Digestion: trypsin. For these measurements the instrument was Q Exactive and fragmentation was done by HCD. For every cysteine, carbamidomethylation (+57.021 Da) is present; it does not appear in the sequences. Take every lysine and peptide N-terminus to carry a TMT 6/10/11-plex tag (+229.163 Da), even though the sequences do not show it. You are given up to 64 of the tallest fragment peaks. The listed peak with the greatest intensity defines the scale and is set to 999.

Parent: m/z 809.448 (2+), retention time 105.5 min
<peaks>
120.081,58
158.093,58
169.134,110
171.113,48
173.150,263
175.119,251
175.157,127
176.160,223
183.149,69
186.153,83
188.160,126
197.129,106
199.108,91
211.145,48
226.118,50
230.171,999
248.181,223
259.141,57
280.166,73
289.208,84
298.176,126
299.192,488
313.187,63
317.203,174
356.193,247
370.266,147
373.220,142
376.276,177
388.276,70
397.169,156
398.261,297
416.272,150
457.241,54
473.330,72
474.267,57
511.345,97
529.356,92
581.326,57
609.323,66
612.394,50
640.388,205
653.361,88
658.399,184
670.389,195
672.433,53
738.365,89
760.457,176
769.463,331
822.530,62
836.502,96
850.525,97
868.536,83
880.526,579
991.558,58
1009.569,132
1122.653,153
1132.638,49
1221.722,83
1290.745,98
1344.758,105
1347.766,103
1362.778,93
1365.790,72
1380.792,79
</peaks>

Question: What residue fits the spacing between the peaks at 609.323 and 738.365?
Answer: The gap amounts to 129.042; the matching residue is glutamate (E) at residue mass 129.043.

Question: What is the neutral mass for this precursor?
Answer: 1616.881 Da = 2 × (m/z − 1.00728).

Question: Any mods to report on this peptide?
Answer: Yes, phosphorylation on S1.

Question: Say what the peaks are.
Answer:
158.093 y1-NH3
175.119 y1
230.171 cleaved tag
259.141 y2-NH3
280.166 internal PVT-H2O
298.176 internal PVT
356.193 y3-NH3
373.220 y3
397.169 b1
398.261 b2-H3PO4
457.241 y4-NH3
474.267 y4
511.345 b3-H3PO4
581.326 a3
609.323 b3
640.388 b4-H3PO4
653.361 y6-NH3
670.389 y6
738.365 b4
760.457 precursor-H3PO4 2+
850.525 b6-H3PO4
880.526 y8
991.558 y9-H2O
1009.569 y9
1122.653 y10
1221.722 y11

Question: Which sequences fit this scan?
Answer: S[+79.9663]VIEPLPVTPTR
Certainty: 99%
Lower-ranked matches: nothing close

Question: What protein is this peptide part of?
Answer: Serine/threonine-protein kinase PAK 1 (Pak1, O88643), residues 204 to 215.

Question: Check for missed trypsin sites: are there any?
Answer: Zero missed sites.